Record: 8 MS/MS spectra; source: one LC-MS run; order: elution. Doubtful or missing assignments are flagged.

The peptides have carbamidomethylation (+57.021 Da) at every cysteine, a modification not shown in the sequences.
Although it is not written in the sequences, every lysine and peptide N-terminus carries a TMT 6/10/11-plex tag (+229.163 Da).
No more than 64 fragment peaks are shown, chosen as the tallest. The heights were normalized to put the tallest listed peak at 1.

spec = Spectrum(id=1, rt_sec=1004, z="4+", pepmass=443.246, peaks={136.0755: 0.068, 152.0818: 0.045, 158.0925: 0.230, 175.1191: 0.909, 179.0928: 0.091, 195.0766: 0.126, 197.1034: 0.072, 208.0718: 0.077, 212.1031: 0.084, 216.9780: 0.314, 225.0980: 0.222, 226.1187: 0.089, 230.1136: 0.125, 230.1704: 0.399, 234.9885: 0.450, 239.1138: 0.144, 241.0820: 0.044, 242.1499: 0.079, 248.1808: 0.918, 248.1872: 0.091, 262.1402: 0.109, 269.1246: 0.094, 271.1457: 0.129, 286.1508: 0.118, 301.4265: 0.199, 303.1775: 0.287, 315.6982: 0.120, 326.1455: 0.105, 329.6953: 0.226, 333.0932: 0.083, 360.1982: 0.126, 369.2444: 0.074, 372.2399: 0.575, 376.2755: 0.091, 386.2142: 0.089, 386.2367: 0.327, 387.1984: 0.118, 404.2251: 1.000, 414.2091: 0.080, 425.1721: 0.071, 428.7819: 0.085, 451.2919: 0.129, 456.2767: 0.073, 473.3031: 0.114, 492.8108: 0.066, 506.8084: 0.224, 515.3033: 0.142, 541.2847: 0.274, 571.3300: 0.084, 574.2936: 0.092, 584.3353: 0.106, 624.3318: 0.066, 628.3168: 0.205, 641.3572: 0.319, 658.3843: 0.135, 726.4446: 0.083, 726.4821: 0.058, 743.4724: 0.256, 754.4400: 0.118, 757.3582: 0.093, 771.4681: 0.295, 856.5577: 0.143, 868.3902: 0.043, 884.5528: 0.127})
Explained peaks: 175.12: y1, 303.18: y2, 404.23: y3, 541.28: y4, 271.15: y4²⁺, 628.32: y5, 757.36: y6, 473.30: b2, 658.38: b4, 329.70: b4²⁺, 771.47: b5, 386.24: b5²⁺, 884.55: b6, 506.81: b7²⁺, 571.33: b8²⁺, 158.09: y1-NH3, 286.15: y2-NH3, 386.21: y3-H2O, 387.20: y3-NH3, 262.14: y4-H2O²⁺, 868.39: y7-NH3, 456.28: b2-NH3, 584.34: b3-NH3, 641.36: b4-NH3, 754.44: b5-NH3, 743.47: a5, 856.56: a6, 197.10: int(SH-CO), 212.10: int(TQ-H2O), 225.10: int(SH), 230.11: int(TQ), 239.11: int(HT), 242.15: int(IQ), 326.15: int(SHT), 230.17: cleaved tag
Proposed peptide: RSQGIIQESHTQR at M+1
ID confidence: 0.99

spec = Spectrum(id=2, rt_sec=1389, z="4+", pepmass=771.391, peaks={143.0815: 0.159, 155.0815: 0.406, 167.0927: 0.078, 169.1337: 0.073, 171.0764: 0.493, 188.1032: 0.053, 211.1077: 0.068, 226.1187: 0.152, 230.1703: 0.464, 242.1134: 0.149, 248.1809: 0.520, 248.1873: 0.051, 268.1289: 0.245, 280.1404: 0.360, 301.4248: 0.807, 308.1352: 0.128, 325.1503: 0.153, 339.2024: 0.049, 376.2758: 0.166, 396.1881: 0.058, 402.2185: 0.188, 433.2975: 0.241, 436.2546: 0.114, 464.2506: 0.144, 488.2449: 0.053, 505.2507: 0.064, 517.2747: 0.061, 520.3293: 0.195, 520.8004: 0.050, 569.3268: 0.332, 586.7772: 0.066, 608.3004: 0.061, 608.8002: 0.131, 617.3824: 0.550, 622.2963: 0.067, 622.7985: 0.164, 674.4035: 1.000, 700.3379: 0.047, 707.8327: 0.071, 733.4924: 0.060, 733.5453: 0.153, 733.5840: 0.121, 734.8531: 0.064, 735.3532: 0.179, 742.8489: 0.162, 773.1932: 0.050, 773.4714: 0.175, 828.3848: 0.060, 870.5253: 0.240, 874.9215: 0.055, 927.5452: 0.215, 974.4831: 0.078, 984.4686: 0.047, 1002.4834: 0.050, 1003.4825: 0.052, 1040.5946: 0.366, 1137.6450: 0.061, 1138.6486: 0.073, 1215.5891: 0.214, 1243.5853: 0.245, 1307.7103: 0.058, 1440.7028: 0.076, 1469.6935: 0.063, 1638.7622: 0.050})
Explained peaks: 376.28: y1, 433.30: y2, 520.33: y3, 617.38: y4, 674.40: y5, 773.47: y6, 870.53: y7, 927.55: y8, 1040.59: y9, 520.80: y9²⁺, 1137.65: y10, 569.33: y10²⁺, 1307.71: y12, 402.22: b2, 1002.48: b8, 586.78: b10²⁺, 1243.59: b11, 622.30: b11²⁺, 742.85: b14²⁺, 1638.76: b16, 984.47: b8-H2O, 974.48: a8, 1215.59: a11, 143.08: int(P(ox)G-CO), 155.08: int(PG), 171.08: int(P(ox)G), 211.11: int(PP(ox)), 226.12: int(GAP), 242.11: int(P(ox)GA), 268.13: int(P(ox)GP), 308.14: int(GHP(ox)), 325.15: int(GPP(ox)G), 396.19: int(P(ox)GAPG), 464.25: int(PP(ox)GPV), 230.17: cleaved tag, 1003.48: b8+i, 1138.65: y10+i
Proposed peptide: GDRGENGSP(ox)GAP(ox)GAPGHP(ox)GPP(ox)GPVGPSGK
ID confidence: 0.45
Could also be: GDRGENGSP(ox)GAPGAP(ox)GHP(ox)GPP(ox)GPVGPSGK - 0.25; other - 0.30
The peaks do not settle the modification site.

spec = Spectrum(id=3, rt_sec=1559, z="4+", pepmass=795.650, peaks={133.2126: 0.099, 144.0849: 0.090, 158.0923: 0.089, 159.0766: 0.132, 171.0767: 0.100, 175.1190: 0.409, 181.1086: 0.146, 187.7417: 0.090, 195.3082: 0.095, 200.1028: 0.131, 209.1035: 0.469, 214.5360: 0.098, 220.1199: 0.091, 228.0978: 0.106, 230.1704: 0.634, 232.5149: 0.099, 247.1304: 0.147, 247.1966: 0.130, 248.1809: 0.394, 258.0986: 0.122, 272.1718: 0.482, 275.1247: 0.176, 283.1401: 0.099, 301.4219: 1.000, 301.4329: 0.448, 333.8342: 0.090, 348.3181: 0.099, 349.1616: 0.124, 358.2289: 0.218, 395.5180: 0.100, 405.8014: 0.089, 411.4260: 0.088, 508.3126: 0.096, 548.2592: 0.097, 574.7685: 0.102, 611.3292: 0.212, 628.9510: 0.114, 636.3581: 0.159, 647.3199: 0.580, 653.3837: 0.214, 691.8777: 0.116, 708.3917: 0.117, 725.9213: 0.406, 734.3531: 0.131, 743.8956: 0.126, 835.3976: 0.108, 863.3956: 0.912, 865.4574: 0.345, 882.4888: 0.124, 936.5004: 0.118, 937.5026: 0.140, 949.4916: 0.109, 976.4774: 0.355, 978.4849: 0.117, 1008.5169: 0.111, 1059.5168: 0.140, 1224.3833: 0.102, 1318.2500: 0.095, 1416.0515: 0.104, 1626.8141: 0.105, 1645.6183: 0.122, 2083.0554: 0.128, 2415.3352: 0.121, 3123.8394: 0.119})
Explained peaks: 175.12: y1, 272.17: y2, 653.38: y6, 882.49: y9, 691.88: y15²⁺, 358.23: b1, 647.32: b4, 734.35: b5, 863.40: b6, 976.48: b7, 158.09: y1-NH3, 636.36: y6-NH3, 865.46: y9-NH3, 936.50: y10-NH3, 1059.52: b8-CH4SO, 835.40: a6, 200.10: int(AAG), 230.17: cleaved tag, 937.50: y10-NH3+i
Proposed peptide: QSSDSELM(ox)AQQHHAASTGLASAAGPARPR at M+2
ID confidence: 0.75
Could also be: QSSDSELMAQQH(ox)HAASTGLASAAGPARPR at M+2 - 0.05; QSSDSELMAQQHH(ox)AASTGLASAAGPARPR at M+2 - 0.05
The peaks do not settle the modification site.

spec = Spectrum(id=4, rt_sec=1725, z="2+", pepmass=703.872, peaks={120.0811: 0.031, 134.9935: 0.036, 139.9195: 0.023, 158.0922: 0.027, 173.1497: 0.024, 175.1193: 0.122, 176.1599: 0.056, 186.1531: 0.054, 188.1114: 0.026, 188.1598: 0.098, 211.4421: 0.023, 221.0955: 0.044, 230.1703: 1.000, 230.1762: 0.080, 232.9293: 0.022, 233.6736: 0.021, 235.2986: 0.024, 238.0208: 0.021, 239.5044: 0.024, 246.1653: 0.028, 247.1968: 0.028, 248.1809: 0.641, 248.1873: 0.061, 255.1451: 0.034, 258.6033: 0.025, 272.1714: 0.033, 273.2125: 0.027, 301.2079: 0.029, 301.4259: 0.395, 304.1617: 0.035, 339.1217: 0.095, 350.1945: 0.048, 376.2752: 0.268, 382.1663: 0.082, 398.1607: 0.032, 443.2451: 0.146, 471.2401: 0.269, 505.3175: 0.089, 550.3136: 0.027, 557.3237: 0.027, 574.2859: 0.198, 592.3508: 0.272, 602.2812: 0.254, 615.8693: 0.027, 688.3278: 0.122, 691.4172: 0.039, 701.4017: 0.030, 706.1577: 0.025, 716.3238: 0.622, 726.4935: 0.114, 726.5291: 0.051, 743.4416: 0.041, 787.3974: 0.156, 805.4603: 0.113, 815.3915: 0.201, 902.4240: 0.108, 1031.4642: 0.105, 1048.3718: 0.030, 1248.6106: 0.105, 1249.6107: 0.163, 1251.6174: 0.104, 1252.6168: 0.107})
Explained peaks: 376.28: y1, 505.32: y2, 592.35: y3, 691.42: y4, 805.46: y5, 471.24: b3, 602.28: b4, 716.32: b5, 815.39: b6, 902.42: b7, 1031.46: b8, 443.25: a3, 574.29: a4, 688.33: a5, 787.40: a6, 230.17: cleaved tag
Proposed peptide: D(-h2o)SGMNVSEK
ID confidence: 0.70
Could also be: DS(-h2o)GMNVSEK - 0.20
The peaks do not settle the modification site.

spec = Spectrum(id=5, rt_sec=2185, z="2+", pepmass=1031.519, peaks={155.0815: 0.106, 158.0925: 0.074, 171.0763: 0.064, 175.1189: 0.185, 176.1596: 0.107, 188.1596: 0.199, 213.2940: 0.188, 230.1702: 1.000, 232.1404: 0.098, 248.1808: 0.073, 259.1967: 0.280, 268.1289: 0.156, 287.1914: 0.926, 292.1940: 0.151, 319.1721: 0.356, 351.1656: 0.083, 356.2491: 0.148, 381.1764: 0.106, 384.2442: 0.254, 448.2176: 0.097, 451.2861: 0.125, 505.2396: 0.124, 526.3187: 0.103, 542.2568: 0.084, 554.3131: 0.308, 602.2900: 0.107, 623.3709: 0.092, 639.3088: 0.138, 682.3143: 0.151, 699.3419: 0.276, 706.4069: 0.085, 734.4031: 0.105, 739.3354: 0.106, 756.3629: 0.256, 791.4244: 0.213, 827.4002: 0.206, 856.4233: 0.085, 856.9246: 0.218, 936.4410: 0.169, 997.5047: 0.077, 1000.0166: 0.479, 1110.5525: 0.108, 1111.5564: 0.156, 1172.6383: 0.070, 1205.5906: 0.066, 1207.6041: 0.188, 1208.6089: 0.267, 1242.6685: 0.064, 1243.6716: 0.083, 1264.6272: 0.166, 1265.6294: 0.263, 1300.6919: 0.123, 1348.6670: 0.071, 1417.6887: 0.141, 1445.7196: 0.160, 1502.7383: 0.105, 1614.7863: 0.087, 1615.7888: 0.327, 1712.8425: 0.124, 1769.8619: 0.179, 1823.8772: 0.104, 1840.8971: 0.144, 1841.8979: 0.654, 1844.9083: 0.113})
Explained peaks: 175.12: y1, 232.14: y2, 319.17: y3, 448.22: y4, 505.24: y5, 602.29: y6, 699.34: y7, 756.36: y8, 827.40: y9, 997.50: y11, 1110.55: y12, 1207.60: y13, 1264.63: y14, 287.19: b1, 384.24: b2, 554.31: b4, 158.09: y1-NH3, 682.31: y7-NH3, 739.34: y8-NH3, 1614.79: y18-CH4SO, 734.40: b6-CH4SO, 791.42: b7-CH4SO, 1242.67: b12-CH4SO, 259.20: a1, 356.25: a2, 526.32: a4, 268.13: int(PP(ox)G), 381.18: int(PPGE), 230.17: cleaved tag, 1208.61: y13+i, 1243.67: b12-CH4SO+i
Proposed peptide: GPP(ox)GPM(ox)GPP(ox)GLAGPPGESGR
ID confidence: 0.65
Could also be: GPP(ox)GP(ox)MGPP(ox)GLAGPPGESGR - 0.10; other - 0.25
The peaks do not settle the modification site.

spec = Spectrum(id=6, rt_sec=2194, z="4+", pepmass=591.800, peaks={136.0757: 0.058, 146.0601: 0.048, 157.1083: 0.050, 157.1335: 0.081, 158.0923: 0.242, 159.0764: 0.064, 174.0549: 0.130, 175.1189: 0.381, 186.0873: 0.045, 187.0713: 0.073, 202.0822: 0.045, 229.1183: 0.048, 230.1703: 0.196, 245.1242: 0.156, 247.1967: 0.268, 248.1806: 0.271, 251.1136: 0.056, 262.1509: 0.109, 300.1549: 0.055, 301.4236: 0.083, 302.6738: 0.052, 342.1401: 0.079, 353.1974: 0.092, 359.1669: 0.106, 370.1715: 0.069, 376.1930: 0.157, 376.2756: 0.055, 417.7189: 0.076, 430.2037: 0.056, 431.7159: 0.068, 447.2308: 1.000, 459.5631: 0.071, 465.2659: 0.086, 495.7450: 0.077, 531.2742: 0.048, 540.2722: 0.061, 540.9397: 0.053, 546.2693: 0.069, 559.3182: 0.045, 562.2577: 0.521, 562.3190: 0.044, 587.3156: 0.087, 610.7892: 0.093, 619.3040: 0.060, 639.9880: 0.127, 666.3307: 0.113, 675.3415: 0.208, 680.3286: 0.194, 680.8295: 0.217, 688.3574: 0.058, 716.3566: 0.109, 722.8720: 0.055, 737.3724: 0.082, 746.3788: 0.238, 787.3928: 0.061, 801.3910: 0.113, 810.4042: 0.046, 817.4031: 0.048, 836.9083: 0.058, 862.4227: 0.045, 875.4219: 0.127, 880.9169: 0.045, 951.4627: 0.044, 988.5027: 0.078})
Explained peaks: 175.12: y1, 262.15: y2, 376.19: y3, 447.23: y4, 562.26: y5, 675.34: y6, 746.38: y7, 875.42: y8, 988.50: y9, 880.92: y15²⁺, 302.67: b2²⁺, 862.42: b4, 431.72: b4²⁺, 495.75: b5²⁺, 546.27: b6²⁺, 610.79: b7²⁺, 459.56: b8³⁺, 540.27: b10³⁺, 639.99: b13³⁺, 157.11: y1-H2O, 158.09: y1-NH3, 245.12: y2-NH3, 359.17: y3-NH3, 430.20: y4-NH3, 587.32: b2-NH3, 716.36: b3-NH3, 680.33: b8-NH3²⁺, 801.39: b10-NH3²⁺, 836.91: b11-NH3²⁺, 159.08: int(DA-CO), 186.09: int(AN), 187.07: int(DA), 202.08: int(NS), 229.12: int(LD), 300.15: int(ALD), 230.17: cleaved tag, 680.83: b8-NH3²⁺+i
Proposed peptide: W(diox)REEQTERLEALDANSR
ID confidence: 0.90

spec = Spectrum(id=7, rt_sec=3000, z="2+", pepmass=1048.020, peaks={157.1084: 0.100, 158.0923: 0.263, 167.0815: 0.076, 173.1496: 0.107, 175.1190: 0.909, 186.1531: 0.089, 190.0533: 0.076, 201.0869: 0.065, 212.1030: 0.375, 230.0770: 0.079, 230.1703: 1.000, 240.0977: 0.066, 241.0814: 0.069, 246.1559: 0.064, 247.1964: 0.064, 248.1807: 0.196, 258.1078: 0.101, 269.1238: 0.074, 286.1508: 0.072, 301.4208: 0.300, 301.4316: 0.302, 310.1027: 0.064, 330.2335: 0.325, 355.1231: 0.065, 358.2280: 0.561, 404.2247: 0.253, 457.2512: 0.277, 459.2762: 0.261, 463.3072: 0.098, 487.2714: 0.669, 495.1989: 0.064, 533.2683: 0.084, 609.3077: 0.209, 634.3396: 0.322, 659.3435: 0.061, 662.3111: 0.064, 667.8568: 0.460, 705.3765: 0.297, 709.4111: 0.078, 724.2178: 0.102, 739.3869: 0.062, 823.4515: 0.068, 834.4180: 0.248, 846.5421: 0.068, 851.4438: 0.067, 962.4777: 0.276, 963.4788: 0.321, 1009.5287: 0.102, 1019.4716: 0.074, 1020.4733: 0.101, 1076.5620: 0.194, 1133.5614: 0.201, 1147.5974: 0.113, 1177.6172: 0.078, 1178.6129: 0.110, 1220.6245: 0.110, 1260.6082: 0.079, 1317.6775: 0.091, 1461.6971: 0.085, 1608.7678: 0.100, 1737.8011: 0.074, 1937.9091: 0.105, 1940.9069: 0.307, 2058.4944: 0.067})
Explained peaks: 175.12: y1, 404.22: y3, 533.27: y4, 662.31: y5, 1019.47: y9, 1260.61: y11, 358.23: b1, 487.27: b2, 634.34: b3, 705.38: b4, 834.42: b5, 962.48: b6, 157.11: y1-H2O, 158.09: y1-NH3, 286.15: y2-NH3, 330.23: a1, 459.28: a2, 201.09: int(AE), 240.10: int(EQ-H2O), 258.11: int(EQ), 230.17: cleaved tag, 963.48: b6+i, 1020.47: y9+i
Proposed peptide: QEFAEQLAASQEETQR at M+1
ID confidence: 0.40
Could also be: QEFAEQ(deam)LAASQEETQR - 0.20; QEFAEQLAASQ(deam)EETQR - 0.10; other - 0.30

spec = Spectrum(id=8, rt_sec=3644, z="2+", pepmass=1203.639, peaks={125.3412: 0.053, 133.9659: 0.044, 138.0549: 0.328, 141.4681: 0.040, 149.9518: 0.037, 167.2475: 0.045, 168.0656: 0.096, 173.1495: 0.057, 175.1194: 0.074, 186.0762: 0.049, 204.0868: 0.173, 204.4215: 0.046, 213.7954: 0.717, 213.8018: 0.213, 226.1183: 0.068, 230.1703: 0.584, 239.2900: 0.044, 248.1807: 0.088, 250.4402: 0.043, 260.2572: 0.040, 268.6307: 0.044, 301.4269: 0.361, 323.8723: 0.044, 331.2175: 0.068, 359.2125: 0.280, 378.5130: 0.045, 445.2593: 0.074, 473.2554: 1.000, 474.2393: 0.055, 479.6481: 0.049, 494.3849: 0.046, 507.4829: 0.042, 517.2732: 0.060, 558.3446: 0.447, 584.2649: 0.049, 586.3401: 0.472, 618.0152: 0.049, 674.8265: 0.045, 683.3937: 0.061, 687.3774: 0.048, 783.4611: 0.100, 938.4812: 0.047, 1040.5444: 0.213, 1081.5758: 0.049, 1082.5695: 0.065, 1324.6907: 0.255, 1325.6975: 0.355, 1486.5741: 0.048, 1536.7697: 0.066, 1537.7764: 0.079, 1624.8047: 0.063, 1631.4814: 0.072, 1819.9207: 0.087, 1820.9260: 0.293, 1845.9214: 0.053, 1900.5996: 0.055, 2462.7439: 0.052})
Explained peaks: 175.12: y1, 517.27: y5, 687.38: y7, 1040.54: y10, 1324.69: y13, 1536.77: y15, 1819.92: y18, 359.21: b1, 473.26: b2, 586.34: b3, 683.39: b4, 1081.58: b8, 331.22: a1, 445.26: a2, 558.34: a3, 226.12: int(PQ), 230.17: cleaved tag, 1325.70: y13+i, 1537.78: y15+i, 1820.93: y18+i
Proposed peptide: ENLPVSPDGNLPQQAVSAPSR at M+1
ID confidence: 0.98

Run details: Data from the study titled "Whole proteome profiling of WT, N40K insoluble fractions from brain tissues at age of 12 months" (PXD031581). The analysed material came from Mus musculus. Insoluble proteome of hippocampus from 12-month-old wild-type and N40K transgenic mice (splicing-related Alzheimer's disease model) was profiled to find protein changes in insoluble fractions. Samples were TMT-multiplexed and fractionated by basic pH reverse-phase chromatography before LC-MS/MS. Sample details: run type: fraction series; material: hippocampus; time: 12 months of age; extract: RIPA-insoluble fraction (8 M urea, 2% SDS); tmt mix: wild type and N40K transgenic; fraction: 30. The digest was prepared with trypsin. Which instrument and fragmentation? Q Exactive HF and HCD.